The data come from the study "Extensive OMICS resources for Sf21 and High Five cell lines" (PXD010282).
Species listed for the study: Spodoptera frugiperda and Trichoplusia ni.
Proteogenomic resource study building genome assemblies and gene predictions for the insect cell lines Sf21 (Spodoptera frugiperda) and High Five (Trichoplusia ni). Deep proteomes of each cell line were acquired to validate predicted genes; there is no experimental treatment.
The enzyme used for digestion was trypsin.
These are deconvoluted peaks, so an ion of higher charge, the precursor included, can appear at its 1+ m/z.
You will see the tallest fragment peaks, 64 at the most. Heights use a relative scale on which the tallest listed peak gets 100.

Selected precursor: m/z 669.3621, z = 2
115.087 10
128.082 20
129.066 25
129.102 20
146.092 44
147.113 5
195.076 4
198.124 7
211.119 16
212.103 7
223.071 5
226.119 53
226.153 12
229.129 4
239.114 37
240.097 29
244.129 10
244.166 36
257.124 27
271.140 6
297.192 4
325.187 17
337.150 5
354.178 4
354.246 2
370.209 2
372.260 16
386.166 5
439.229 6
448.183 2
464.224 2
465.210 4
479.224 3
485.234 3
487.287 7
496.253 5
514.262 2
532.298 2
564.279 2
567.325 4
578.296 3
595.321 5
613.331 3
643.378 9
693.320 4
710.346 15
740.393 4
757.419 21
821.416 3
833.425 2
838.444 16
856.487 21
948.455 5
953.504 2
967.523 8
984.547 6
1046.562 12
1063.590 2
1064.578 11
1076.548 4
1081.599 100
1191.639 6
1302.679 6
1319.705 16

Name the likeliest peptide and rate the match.
1. QQPQVNGVDKPK (99%)

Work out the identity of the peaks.
129.10 is y(1)-H2O+ | 147.11 is y(1)+ | 198.12 is int QP-CO | 226.12 is int QP | 226.15 is y(2)-H2O+ | 229.13 is a(2)+ | 239.11 is b(2)-H2O+ | 240.10 is b(2)-NH3+ | 244.13 is int DK | 244.17 is y(2)+ | 257.12 is b(2)+ | 271.14 is int VNG | 325.19 is int PQV | 337.15 is b(3)-NH3+ | 354.18 is b(3)+ | 370.21 is y(7)-H2O++ | 372.26 is y(3)+ | 386.17 is int NGVD | 439.23 is int PQVN | 464.22 is b(4)-H2O+ | 465.21 is b(4)-NH3+ | 487.29 is y(4)+ | 496.25 is int PQVNG | 532.30 is y(10)-H2O++ | 564.28 is b(5)-NH3+ | 595.32 is int PQVNGV | 643.38 is y(6)+ | 740.39 is y(7)-NH3+ | 757.42 is y(7)+ | 833.43 is b(8)-H2O+ | 856.49 is y(8)+ | 948.46 is b(9)-H2O+ | 967.52 is y(9)-NH3+ | 984.55 is y(9)+ | 1063.59 is y(10)-H2O+ | 1064.58 is y(10)-NH3+ | 1076.55 is b(10)-H2O+ | 1081.60 is y(10)+ | 1191.64 is y(11)-H2O+

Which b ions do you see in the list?
b2 and b3.

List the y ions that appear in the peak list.
y1, y2, y3, y4, y6, y7, y8, y9 and y10.

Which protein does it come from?
46 kDa FK506-binding nuclear protein (FKBP46, Q26486, Spodoptera frugiperda), residues 263 to 274; the same sequence is also encoded elsewhere (other genes: 2).

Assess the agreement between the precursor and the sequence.
The theoretical value, m/z 669.3622, yields a relative error of -0.2 ppm.